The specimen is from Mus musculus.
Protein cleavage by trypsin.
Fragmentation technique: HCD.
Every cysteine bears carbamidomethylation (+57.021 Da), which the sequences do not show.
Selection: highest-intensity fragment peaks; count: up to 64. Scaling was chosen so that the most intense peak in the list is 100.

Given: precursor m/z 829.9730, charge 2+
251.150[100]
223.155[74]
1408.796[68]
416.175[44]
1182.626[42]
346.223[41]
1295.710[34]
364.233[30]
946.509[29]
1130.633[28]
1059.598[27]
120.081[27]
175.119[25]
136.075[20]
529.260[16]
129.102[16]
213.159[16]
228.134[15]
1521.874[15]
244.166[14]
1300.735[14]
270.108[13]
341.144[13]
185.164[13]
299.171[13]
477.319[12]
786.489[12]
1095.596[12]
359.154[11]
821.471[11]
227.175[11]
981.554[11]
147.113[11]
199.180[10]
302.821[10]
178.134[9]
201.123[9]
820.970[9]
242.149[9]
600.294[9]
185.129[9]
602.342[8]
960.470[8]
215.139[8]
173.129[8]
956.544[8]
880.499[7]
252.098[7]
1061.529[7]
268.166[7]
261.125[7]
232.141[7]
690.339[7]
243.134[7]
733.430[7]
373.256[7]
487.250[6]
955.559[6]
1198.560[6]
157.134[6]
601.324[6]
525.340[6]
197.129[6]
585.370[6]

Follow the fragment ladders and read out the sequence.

The precursor at m/z 829.9730 with charge 2+ has a neutral mass of 1657.931 Da.

Start at 19.018 (water plus a proton) and follow the y series from the C-terminus:
y1 175.119: +156.101 = R
y2 232.141: +57.022 = G
y 733.430: +501.289 = a gap, left open
y 880.499: +147.069 = F
y 981.554: +101.055 = T
y 1095.596: +114.042 = N
y 1182.626: +87.030 = S
y 1295.710: +113.084 = L/I
y 1408.796: +113.086 = L/I
y 1521.874: +113.078 = L/I
Gap between the last y ion and the whole peptide (MH+): 137.06 = H

b ladder as read from the N-terminus, with a proton (1.007) as the base:
b2 251.150: +250.143 = a mass that would fit H + L/I
b3 364.233: +113.083 = L/I
b4 477.319: +113.086 = L/I

Partial sequence: HLLLSNTF{501.289}GR. Leu and Ile weigh the same, so both are written L.

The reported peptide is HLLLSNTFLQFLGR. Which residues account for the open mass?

501.289: LQFL, 501.295 by calculation
The peptide's calculated mass is 1657.930 Da.

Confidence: very high
Interpreted peaks:
ion	m/z
b2	251.15
a2	223.16
y12	1408.80
y10	1182.63
b3-H2O	346.22
y11	1295.71
b3	364.23
imm. F	120.08
y1	175.12
y13	1521.87
b4	477.32
y9	1095.60
parent-NH3++	821.47
LL internal	227.18
y8	981.55
LL-CO internal	199.18
LS internal	201.12
parent-H2O++	820.97
LQ internal	242.15
LS-CO internal	173.13
y7	880.50
y2	232.14
y6	733.43